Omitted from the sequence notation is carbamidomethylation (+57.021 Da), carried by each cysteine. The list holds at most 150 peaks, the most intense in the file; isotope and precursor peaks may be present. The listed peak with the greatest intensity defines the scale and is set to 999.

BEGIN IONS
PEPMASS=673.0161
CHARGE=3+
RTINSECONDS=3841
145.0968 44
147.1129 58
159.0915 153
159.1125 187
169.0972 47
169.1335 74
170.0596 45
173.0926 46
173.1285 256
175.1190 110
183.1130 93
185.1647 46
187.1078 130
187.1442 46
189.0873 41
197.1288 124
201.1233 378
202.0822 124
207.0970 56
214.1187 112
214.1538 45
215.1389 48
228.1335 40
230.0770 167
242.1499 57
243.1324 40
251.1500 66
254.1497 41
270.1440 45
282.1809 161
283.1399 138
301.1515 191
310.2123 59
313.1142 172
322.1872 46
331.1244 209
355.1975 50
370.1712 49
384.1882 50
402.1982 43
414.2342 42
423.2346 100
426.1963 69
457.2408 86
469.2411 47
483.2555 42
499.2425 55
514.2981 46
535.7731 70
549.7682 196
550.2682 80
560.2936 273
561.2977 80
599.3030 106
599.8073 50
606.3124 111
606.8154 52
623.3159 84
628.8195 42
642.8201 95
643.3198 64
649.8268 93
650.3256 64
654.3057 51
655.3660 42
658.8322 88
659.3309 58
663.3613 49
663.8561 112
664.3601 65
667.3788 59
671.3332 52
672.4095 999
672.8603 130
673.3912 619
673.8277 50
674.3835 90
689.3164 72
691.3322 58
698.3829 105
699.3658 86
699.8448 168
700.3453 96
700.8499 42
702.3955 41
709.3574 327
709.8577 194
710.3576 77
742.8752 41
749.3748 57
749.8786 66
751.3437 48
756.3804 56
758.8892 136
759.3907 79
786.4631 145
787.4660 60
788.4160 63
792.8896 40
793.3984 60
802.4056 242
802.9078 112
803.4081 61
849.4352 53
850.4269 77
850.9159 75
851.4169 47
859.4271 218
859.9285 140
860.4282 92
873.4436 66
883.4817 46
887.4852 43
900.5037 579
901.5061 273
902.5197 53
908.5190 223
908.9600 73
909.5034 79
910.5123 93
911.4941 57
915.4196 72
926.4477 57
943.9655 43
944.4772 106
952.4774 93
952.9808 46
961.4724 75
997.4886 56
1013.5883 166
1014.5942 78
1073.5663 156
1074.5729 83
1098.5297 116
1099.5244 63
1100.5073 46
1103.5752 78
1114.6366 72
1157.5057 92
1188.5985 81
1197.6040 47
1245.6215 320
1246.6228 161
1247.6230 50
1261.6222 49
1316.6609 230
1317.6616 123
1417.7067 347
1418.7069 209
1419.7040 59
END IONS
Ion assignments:
173.1285 → a2
183.1130 → b2-18
189.0873 → y2-18
201.1233 → b2
207.0970 → y2
282.1809 → b3-18
283.1399 → internal SVN-18
301.1515 → internal SVN
402.1982 → internal NSVT
414.2342 → b4
457.2408 → y4
483.2555 → b5-18
606.3124 → y17^3
623.3159 → y11^2
649.8268 → y12-18^2
650.3256 → y12-18^2+i
658.8322 → y12^2
659.3309 → y12^2+i
667.3788 → y6
709.3574 → y13^2
709.8577 → y13^2+i
710.3576 → y13^2+2i
749.8786 → y14-18^2
758.8892 → y14^2
759.3907 → y14^2+i
793.3984 → y15-18^2
802.4056 → y15^2
802.9078 → y15^2+i
803.4081 → y15^2+2i
849.4352 → b16^2
850.4269 → y16-18^2
850.9159 → y16-17^2
851.4169 → y16-17^2+i
859.4271 → y16^2
859.9285 → y16^2+i
860.4282 → y16^2+2i
908.9600 → y17^2
910.5123 → y8
926.4477 → b10-18
943.9655 → y18-17^2
944.4772 → b10
952.4774 → y18^2
952.9808 → y18^2+i
1073.5663 → y9
1074.5729 → y9+i
1188.5985 → y10
1245.6215 → y11
1246.6228 → y11+i
1247.6230 → y11+2i
1316.6609 → y12
1317.6616 → y12+i
1417.7067 → y13
1418.7069 → y13+i
1419.7040 → y13+2i
Putative peptide: LSVNSVTAGDYSRPLHIST, 0.99
Theoretical neutral mass: 2016.0276 Da; Mass error: -0.6 ppm; Explained intensity: 40%; Bonds covered: 15 of 18; From protein: Translin (TSN, Q15631); Observed mass: 2016.026 Da

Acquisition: Source organism: Homo sapiens. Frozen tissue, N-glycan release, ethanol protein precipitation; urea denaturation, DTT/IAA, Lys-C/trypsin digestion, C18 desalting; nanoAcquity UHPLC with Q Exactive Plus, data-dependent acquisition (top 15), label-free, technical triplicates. For these spectra the fragmentation method was HCD.